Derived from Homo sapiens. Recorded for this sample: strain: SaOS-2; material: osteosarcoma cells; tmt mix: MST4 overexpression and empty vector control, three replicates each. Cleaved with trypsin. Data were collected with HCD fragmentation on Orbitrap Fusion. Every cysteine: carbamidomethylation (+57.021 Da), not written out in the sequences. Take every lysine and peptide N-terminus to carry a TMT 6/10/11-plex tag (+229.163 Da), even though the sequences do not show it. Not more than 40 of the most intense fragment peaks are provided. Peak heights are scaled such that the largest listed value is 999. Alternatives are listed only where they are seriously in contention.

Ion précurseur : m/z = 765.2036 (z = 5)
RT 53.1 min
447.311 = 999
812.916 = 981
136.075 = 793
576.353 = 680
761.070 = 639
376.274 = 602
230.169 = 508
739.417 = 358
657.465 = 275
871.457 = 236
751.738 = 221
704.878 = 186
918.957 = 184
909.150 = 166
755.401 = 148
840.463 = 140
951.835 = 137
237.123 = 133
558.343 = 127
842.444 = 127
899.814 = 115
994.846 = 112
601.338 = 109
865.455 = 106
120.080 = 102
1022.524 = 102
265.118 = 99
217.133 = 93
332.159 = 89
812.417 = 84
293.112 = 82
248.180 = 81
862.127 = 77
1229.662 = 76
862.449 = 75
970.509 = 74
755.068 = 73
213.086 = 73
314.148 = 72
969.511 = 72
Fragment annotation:
| m/z | ion |
|---|---|
| 376.274 | y1 +K |
| 447.311 | y2 +A |
| 576.353 | y3 +E |
| 739.417 | y4 +Y |
| 840.463 | y5 +T |
| 969.511 | y6 +E |
| 601.338 | b3 +LEE |
| 704.878 | b8++ |
| 755.401 | b9++ +T |
| 812.916 | b10++ +D |
| 918.957 | b12++ +PD |
| 761.070 | b14+++ +SK |
| 842.444 | b16+++ +PF |
| 871.457 | b17+++ +S |
| 909.150 | b18+++ +L |
| 951.835 | b19+++ +Q |
| 994.846 | b20+++ +E |
| 558.343 | y3-H2O |
| 213.086 | int(DP) |
| 237.123 | int(TY-CO) |
| 265.118 | int(TY) |
| 293.112 | int(YE) |
| 314.148 | int(PFS-H2O) |
| 332.159 | int(PFS) |
| 120.080 | immonium F |
| 136.075 | immonium Y |
| 230.169 | tag ion |
| 970.509 | y6 isotope |
First choice: LEEMGFKDTDPDSKPFSLQETYEAK (firm)
Mods: only the fixed ones | Chemical formula: C160[13C]16H273N33[15N]4O54S | Monoisotopic mass: 3820.9892 Da | Mass error: -2.0 ppm | Explained intensity: 85% | Cleavages seen: 15 of 24 | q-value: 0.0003